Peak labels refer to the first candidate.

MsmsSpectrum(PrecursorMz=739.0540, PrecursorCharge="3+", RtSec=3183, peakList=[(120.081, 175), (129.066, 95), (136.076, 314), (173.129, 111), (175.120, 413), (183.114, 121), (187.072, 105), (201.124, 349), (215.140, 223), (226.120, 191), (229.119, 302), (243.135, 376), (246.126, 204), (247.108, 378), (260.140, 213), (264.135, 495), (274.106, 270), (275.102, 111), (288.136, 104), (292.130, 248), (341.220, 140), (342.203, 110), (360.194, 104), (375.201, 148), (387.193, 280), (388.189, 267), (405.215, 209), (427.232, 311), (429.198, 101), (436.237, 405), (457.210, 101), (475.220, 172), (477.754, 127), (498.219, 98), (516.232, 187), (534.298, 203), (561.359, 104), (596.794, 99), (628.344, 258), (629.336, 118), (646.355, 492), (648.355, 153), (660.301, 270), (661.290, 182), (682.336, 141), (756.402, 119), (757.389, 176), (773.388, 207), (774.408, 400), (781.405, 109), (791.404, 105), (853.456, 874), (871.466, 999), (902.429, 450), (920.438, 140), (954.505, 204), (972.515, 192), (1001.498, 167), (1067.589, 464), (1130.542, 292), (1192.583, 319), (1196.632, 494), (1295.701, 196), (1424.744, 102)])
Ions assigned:
y8	871.466
y8-H2O	853.456
a2	264.135
y11	1196.632
y6	646.355
y10	1067.589
b8-H2O	902.429
y1	175.120
y8(2+)	436.237
y7	774.408
internal EL	243.135
internal LS	201.124
imm(Y)	136.076
y8-H2O(2+)	427.232
internal EV	229.119
b10-H2O	1130.542
b6-H2O	660.301
internal SGE	274.106
b3-NH3	388.189
y6-H2O	628.344
b2	292.130
internal TL	215.140
b3	405.215
b7-H2O	773.388
y9	954.505
y10(2+)	534.298
y12	1295.701
internal PQ	226.120
b6-NH3	661.290
y7-NH3	757.389
b4-NH3	475.220
b9-H2O	1001.498
y12(2+)	648.355
y3	375.201
b8	920.438
y9(2+)	477.754
internal LS-H2O	183.114
y7-H2O	756.402
internal LS-CO	173.129
b2-NH3	275.102
internal LEV	342.203
internal GE	187.072
b7	791.404
y13	1424.744
internal GELE	429.198
Best candidate: QYLSGELEVELT[Dehydrated]PQGTLAER - 85%
Mods: dehydration on T12
Molecular formula: C97H155N25O34
Calculated monoisotopic mass: 2214.1168 Da
Precursor error: +10.5 ppm
Explained intensity: 80%
Backbone bonds with an ion: 12 of 19
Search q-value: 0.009
From protein: Succinyl-CoA:3-ketoacid coenzyme A transferase 1, mitochondrial (OXCT1, P55809)
Order not fixed by the main ion series: Q1-Y2, S4-L7, G15-L17, A18-E19

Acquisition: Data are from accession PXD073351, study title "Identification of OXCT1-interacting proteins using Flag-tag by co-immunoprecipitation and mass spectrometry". The sample analysed here came from Homo sapiens. Flag immunoprecipitation from Huh7 cells, Flag peptide elution, SDS-PAGE with Coomassie staining, band excision, TCEP reduction, iodoacetamide alkylation, in-gel trypsin digestion; LC-MS/MS on Q Exactive HF-X. Conditions of this sample: strain: Huh7; material: cells; extract: Flag immunoprecipitate, in-gel trypsin digest. The protein sample was treated with trypsin for digestion. Instrument: Q Exactive HF-X, HCD.